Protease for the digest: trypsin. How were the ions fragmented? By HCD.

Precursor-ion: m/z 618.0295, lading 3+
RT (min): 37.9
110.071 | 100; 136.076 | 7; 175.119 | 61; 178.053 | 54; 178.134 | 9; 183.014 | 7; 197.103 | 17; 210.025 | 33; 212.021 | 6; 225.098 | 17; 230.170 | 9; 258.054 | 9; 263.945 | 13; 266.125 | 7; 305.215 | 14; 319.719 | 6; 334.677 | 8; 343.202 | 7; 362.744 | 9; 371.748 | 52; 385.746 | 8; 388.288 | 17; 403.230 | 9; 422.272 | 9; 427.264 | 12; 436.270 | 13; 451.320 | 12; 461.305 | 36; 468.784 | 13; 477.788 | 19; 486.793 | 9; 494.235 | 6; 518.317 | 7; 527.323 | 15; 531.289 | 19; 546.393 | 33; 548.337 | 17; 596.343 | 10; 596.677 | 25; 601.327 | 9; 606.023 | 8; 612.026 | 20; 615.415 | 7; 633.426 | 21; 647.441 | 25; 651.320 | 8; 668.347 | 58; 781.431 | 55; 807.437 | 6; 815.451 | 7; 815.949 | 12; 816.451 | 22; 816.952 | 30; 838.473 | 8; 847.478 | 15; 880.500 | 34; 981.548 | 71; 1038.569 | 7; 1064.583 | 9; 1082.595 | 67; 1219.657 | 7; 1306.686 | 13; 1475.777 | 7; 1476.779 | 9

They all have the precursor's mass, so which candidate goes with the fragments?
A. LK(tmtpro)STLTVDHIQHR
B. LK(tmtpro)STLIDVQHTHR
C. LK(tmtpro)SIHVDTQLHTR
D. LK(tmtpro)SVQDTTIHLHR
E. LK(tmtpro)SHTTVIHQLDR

It is E, LK(tmtpro)SHTTVIHQLDR.

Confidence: 0.99
Matched peaks:
110.071	Imm-H
175.119	y1
197.103	internal SH-CO
225.098	internal SH
266.125	internal HQ
305.215	cleaved tag
334.677	y5++
385.746	b4++
403.230	y3
427.264	b5-H2O++
436.270	b5++
477.788	b6-H2O++
486.793	b6++
494.235	internal HQLD
527.323	b7-H2O++
531.289	y4
546.393	b2
601.327	y10-H2O++
612.026	parent-H2O+++
615.415	b3-H2O
633.426	b3
651.320	y5-NH3
668.347	y5
781.431	y6
880.500	y7
981.548	y8
1064.583	y9-H2O
1082.595	y9
1219.657	y10
1306.686	y11